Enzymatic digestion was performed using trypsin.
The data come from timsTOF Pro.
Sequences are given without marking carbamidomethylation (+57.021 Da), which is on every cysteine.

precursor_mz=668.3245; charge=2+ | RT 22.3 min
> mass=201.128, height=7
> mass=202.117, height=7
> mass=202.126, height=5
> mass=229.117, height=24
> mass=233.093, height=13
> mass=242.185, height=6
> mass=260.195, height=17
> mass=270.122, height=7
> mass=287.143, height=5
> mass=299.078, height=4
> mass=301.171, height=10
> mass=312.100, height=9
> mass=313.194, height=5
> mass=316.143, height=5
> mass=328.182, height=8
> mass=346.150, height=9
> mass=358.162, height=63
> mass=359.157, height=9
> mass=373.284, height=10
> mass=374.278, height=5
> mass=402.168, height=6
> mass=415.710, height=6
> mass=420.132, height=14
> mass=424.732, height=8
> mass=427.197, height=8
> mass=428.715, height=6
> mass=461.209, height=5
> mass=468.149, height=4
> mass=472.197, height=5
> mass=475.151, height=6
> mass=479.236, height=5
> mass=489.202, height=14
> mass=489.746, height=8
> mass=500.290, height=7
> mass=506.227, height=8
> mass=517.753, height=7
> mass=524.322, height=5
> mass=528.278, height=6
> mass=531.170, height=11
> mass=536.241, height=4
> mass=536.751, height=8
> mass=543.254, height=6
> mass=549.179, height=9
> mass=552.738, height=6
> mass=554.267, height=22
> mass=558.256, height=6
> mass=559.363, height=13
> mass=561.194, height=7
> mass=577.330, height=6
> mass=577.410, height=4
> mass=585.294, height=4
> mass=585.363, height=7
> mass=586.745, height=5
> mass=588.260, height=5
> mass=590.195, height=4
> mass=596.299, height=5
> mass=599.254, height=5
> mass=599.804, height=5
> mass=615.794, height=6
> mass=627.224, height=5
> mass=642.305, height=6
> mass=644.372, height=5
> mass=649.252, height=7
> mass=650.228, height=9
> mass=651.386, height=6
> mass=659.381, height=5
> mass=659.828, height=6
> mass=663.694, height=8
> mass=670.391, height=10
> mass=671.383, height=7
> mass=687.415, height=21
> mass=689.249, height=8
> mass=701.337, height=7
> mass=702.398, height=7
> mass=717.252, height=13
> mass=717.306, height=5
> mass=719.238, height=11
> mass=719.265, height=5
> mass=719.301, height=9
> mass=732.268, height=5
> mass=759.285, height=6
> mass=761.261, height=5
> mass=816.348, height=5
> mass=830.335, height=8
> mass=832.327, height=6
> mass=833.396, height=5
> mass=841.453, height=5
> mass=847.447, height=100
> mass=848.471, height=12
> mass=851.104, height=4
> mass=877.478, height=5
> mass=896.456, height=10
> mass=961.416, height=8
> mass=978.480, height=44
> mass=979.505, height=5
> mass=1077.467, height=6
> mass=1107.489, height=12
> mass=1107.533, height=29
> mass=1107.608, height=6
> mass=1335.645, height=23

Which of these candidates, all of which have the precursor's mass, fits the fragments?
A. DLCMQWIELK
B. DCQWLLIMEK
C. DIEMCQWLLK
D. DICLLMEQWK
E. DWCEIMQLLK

C
How many b and y ions match? 4 for A, 1 for B, 12 for C, 3 for D and 2 for E.

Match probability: 99%
Peak assignments: [(260.195, "y2 +LK"), (373.284, "y3 +L"), (559.363, "y4 +W"), (687.415, "y5 +Q"), (847.447, "y6 +C"), (978.480, "y7 +M"), (489.746, "y7++"), (1107.533, "y8 +E"), (554.267, "y8++"), (229.117, "b2 +DI"), (358.162, "b3 +E"), (489.202, "b4 +M"), (242.185, "y2-H2O"), (670.391, "y5-NH3"), (415.710, "y6-NH3++"), (759.285, "b6-H2O"), (1335.645, "prec"), (420.132, "int(MCQ)"), (549.179, "int(EMCQ)"), (588.260, "int(CQWL)")]